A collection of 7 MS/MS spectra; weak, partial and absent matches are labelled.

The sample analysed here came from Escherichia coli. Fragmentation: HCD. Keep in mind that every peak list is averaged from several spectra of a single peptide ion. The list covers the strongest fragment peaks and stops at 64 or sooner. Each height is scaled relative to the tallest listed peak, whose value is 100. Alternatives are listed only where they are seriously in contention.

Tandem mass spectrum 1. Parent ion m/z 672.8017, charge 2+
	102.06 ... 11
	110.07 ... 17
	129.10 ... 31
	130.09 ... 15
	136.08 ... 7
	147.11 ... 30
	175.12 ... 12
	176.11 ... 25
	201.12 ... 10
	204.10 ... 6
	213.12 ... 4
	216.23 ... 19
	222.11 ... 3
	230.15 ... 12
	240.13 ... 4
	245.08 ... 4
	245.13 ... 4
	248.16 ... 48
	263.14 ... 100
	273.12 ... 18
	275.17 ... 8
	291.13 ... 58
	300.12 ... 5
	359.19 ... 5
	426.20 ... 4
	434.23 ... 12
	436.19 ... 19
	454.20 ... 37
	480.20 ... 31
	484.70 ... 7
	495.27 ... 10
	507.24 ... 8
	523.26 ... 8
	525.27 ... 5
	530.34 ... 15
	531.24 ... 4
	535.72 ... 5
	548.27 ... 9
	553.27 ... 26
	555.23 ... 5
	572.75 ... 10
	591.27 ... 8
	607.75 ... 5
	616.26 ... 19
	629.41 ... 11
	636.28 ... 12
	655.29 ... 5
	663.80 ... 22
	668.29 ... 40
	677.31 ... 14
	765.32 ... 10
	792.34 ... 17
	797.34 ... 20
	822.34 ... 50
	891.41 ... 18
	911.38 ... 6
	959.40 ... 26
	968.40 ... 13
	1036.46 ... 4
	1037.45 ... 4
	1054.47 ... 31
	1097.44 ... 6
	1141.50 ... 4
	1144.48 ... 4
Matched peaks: 822.34 -> y(8), 480.20 -> y(9)^2+, 959.40 -> y(9), 663.80 -> prec-H2O^2+, 616.26 -> y(12)^2+, 273.12 -> int. SGQ, 110.07 -> imm H, 636.28 -> y(6), 175.12 -> y(1), 230.15 -> a(3), 102.06 -> imm E, 495.27 -> a(5), 201.12 -> b(2), 572.75 -> y(11)^2+, 765.32 -> y(7), 507.24 -> y(5), 523.26 -> b(5), 535.72 -> y(10)-NH3^2+, 607.75 -> y(12)-NH3^2+, 240.13 -> b(3)-H2O, 1144.48 -> y(11)
Assignment: LSGQHGEEGGSMR
Assignment confidence: 99%
Other possibilities: none found
Elemental formula: C52H85N19O21S
Species: Escherichia coli
Residues the ladder does not order: G3-Q4, G9-M12

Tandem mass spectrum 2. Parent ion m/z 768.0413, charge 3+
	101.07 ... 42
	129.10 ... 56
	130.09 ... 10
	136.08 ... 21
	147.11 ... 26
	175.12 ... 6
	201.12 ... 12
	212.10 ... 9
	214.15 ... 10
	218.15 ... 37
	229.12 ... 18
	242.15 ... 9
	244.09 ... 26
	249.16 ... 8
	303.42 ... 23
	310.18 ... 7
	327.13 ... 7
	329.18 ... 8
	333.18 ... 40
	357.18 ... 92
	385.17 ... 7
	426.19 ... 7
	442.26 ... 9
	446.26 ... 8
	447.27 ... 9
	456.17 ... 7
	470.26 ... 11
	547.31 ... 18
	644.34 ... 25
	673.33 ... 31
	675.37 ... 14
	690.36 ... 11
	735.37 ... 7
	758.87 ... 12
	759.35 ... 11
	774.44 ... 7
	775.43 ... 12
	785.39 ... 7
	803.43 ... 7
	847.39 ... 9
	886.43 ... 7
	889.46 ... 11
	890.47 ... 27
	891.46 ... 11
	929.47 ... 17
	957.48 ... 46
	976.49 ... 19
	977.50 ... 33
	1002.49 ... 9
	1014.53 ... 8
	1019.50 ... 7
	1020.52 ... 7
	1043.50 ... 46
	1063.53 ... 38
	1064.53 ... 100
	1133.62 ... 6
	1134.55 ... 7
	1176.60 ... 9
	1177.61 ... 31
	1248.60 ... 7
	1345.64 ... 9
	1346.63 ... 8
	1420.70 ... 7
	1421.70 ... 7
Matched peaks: 129.10 -> y(1)-H2O, 957.48 -> b(9), 101.07 -> imm Q, 218.15 -> y(2), 673.33 -> y(12)^2+, 890.47 -> y(8), 147.11 -> y(1), 929.47 -> a(9), 201.12 -> y(2)-NH3, 759.35 -> y(14)^2+, 690.36 -> y(6), 891.46 -> y(8) isotope, 130.09 -> y(1)-NH3, 1002.49 -> y(9)-NH3, 1345.64 -> y(12), 1346.63 -> y(12) isotope, 886.43 -> b(8), 803.43 -> y(7), 327.13 -> int. PND, 1019.50 -> y(9), 1134.55 -> y(10), 456.17 -> int. PNDE, 1248.60 -> y(11), 785.39 -> b(7), 1020.52 -> y(9) isotope
Assignment: LRQSNGETAPNDESINNMLAK
Assignment confidence: 99%
Other possibilities: none found
Elemental formula: C93H156N30O36S
Residues the ladder does not order: L1-E7, N16-L19

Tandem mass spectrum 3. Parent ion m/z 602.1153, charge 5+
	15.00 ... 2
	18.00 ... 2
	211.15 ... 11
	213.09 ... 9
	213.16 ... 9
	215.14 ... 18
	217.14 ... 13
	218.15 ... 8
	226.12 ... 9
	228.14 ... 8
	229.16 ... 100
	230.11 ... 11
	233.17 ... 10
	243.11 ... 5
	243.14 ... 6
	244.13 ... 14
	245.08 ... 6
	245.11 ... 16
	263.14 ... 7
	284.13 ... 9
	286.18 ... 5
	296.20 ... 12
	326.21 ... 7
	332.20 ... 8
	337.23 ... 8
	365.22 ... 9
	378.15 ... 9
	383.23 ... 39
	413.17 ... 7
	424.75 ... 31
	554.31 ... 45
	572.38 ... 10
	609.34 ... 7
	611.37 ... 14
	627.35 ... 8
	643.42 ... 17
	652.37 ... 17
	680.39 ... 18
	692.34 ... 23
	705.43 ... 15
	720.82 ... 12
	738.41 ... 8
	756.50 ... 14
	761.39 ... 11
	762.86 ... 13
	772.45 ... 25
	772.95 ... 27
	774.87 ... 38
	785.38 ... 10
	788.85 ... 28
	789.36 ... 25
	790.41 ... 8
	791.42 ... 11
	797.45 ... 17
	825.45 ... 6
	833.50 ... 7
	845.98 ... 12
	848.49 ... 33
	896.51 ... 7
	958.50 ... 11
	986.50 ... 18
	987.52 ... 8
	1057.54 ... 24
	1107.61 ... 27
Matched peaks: 554.31 -> y(9)^2+, 1107.61 -> y(9), 797.45 -> y(6), 652.37 -> y(11)^2+, 611.37 -> y(5), 761.39 -> b(7), 896.51 -> y(7)
Assignment: LSDLGFQIEEASWLNPVPNVWSVHIR
Assignment confidence: 60%
Other possibilities: none found

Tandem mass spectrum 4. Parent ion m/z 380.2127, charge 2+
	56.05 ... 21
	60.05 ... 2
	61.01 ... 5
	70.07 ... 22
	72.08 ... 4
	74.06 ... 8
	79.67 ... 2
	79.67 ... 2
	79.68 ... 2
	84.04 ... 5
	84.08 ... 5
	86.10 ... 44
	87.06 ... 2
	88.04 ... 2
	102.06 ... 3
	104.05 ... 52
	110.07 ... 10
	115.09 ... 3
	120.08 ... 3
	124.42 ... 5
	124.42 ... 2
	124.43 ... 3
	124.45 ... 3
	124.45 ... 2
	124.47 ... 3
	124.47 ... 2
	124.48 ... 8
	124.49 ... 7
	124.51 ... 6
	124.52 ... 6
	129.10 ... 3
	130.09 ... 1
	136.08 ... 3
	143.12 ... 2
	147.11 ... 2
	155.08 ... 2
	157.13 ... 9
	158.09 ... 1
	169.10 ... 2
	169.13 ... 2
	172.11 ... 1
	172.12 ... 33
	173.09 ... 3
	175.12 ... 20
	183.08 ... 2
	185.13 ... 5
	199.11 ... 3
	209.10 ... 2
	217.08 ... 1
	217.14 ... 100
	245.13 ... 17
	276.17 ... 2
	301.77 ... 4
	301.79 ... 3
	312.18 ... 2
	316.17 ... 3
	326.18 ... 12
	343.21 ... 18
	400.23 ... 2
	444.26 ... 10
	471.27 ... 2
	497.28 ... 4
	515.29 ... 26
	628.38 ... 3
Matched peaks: 217.14 -> a(2), 104.05 -> imm M, 86.10 -> imm L/I, 515.29 -> y(5), 70.07 -> imm P, 175.12 -> y(1), 343.21 -> y(3), 245.13 -> b(2), 326.18 -> y(3)-NH3, 444.26 -> y(4), 157.13 -> int. LA-CO, 74.06 -> imm T, 185.13 -> int. LA, 497.28 -> y(5)-H2O, 173.09 -> int. AT, 316.17 -> b(3), 199.11 -> int. TP, 628.38 -> y(6), 155.08 -> int. AT-H2O, 169.10 -> int. PA, 158.09 -> y(1)-NH3
Assignment: MLATPAR
Assignment confidence: 99%
Other possibilities: none found
Elemental formula: C32H58N10O9S
Residues the ladder does not order: P5-A6

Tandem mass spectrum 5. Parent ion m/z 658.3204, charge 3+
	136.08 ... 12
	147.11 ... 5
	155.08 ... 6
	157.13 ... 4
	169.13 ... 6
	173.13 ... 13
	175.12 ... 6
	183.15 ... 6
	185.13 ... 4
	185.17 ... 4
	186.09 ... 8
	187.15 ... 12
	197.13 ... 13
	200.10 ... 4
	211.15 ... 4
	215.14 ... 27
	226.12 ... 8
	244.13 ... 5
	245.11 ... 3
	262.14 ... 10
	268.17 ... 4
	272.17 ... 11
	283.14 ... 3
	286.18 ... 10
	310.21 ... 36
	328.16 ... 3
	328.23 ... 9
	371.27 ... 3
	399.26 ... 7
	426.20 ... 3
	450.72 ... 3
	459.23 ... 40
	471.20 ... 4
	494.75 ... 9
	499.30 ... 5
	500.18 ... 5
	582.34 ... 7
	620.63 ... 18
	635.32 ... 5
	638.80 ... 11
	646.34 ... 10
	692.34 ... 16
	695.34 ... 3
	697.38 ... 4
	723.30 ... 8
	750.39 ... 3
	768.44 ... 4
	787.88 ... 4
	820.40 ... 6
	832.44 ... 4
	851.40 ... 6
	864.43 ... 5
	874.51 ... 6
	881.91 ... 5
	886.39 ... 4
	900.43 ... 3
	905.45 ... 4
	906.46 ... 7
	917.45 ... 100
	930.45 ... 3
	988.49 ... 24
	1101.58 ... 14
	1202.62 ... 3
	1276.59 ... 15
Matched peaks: 620.63 -> y(17)^3+, 1276.59 -> y(11), 638.80 -> y(11)^2+, 262.14 -> y(2), 723.30 -> y(6), 851.40 -> y(7), 183.15 -> a(2), 881.91 -> y(16)^2+, 244.13 -> y(2)-H2O, 147.11 -> y(1), 268.17 -> b(3), 211.15 -> b(2), 787.88 -> y(14)^2+, 697.38 -> b(7), 245.11 -> y(2)-NH3, 426.20 -> y(7)^2+, 695.34 -> y(12)^2+, 930.45 -> y(17)^2+
Assignment: LPGMGQIPDNVKSQMDDK
Assignment confidence: 99%
Other possibilities: none found
Elemental formula: C82H137N23O29S2
Species: Escherichia coli
Residues the ladder does not order: G5-Q6, P8-V11, S13-D16

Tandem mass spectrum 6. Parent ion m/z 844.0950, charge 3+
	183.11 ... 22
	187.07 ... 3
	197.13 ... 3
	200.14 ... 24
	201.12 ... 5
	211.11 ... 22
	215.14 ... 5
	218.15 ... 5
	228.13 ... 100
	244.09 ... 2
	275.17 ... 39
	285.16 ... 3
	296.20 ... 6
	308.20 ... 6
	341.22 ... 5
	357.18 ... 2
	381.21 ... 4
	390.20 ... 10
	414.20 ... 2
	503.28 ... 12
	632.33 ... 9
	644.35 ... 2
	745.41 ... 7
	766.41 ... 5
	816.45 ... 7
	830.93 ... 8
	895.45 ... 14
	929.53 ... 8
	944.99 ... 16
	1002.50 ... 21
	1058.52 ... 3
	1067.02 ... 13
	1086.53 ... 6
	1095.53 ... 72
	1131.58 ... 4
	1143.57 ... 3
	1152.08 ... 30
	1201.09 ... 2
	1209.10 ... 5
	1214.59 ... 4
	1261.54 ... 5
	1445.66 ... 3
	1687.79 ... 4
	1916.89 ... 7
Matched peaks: 228.13 -> b(2), 1095.53 -> y(20)^2+, 275.17 -> y(3), 1152.08 -> y(21)^2+, 200.14 -> a(2), 211.11 -> b(2)-NH3, 1002.50 -> y(18)^2+, 944.99 -> y(17)^2+, 895.45 -> y(16)^2+, 1067.02 -> y(19)^2+, 503.28 -> y(5), 390.20 -> y(4), 632.33 -> y(6), 929.53 -> y(9), 830.93 -> y(15)^2+, 816.45 -> y(8), 745.41 -> y(7), 1086.53 -> y(20)-H2O^2+, 201.12 -> y(2)-NH3, 1209.10 -> y(22)^2+, 341.22 -> b(3), 766.41 -> y(14)^2+, 218.15 -> y(2), 1131.58 -> y(11), 381.21 -> b(4)-NH3, 1058.52 -> y(19)-NH3^2+, 187.07 -> int. GE, 285.16 -> int. NIG, 1143.57 -> y(21)-NH3^2+, 357.18 -> int. LDGA, 644.35 -> y(12)^2+, 244.09 -> int. DGA, 414.20 -> int. NIGE
Assignment: LNIGEDVEEMLRSDLALELDGAK
Assignment confidence: 99%
Other possibilities: none found
Elemental formula: C107H180N28O40S
Species: Escherichia coli
Residues the ladder does not order: M10-L11, S13-D14, A22-K23

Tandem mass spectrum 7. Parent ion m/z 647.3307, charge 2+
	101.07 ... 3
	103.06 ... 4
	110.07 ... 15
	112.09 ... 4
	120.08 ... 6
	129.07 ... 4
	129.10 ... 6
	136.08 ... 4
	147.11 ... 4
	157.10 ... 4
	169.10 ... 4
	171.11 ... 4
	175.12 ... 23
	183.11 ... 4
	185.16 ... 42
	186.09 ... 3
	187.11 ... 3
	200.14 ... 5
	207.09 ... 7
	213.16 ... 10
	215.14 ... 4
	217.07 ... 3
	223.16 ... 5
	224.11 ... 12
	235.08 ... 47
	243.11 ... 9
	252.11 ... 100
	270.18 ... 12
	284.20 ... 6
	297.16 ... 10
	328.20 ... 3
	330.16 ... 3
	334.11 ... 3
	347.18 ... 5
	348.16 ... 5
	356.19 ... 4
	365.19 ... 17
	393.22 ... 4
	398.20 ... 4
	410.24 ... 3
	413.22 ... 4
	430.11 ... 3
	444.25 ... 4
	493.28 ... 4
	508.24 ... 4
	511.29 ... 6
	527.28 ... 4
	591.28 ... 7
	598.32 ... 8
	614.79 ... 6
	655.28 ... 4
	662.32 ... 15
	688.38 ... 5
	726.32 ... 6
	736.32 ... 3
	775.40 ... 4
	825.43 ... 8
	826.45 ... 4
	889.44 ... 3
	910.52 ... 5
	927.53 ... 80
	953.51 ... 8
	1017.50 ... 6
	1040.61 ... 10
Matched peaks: 185.16 -> a(2), 662.32 -> y(6)-CH4SO, 270.18 -> b(3), 213.16 -> b(2), 591.28 -> y(5)-CH4SO, 726.32 -> y(6), 1017.50 -> y(10)-CH4SO, 129.10 -> y(1)-H2O, 147.11 -> y(1), 775.40 -> y(7)-CH4SO, 508.24 -> y(4), 655.28 -> y(5), 393.22 -> y(3), 444.25 -> y(4)-CH4SO, 889.44 -> y(8)-CH4SO
Assignment: LVGANIAM[+15.9949]DM[+15.9949]VK
Assignment confidence: 90%
Other possibilities: none found
Elemental formula: C54H96N14O18S2
Species: Escherichia coli
Residues the ladder does not order: L1-V2, A4-I6, M10-V11